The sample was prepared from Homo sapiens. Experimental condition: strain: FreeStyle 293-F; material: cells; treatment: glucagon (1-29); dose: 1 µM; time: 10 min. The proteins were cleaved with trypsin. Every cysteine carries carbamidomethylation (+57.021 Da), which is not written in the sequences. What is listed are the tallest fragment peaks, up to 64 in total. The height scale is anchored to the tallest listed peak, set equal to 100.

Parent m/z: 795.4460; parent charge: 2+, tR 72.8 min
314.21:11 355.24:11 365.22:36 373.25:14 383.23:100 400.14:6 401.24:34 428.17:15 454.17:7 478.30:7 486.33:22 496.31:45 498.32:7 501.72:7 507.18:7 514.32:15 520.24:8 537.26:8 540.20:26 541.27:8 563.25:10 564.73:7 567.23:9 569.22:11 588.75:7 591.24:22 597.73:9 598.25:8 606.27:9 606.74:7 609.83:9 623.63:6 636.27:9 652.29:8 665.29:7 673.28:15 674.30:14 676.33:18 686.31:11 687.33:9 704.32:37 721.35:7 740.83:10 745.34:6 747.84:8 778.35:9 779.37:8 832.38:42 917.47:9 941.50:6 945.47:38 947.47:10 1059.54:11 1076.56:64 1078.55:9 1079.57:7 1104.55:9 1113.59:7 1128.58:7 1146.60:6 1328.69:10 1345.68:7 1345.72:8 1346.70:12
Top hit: SLLSIPNTDYIQLL (secure, 99%)
Modifications: none
Mass error: +3.9 ppm
Bond coverage: 7 of 13
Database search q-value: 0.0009
From protein: Interferon-inducible double-stranded RNA-dependent protein kinase activator A (PRKRA, O75569)
Taxon: Homo sapiens
Peptide ends: one end was not made by the enzyme
Order taken from the database: S1-L3, P6-D9
Labelled peaks: 314.21: b3, 355.24: y3-H2O, 373.25: y3, 383.23: b4-H2O, 401.24: b4, 428.17: internal PNTD, 486.33: y4, 496.31: b5-H2O, 514.32: b5, 591.24: internal PNTDY, 704.32: internal PNTDYI, 941.50: b9, 1059.54: y9-NH3, 1076.56: y9, 1104.55: b10, 1328.69: b12-NH3, 1345.68: b12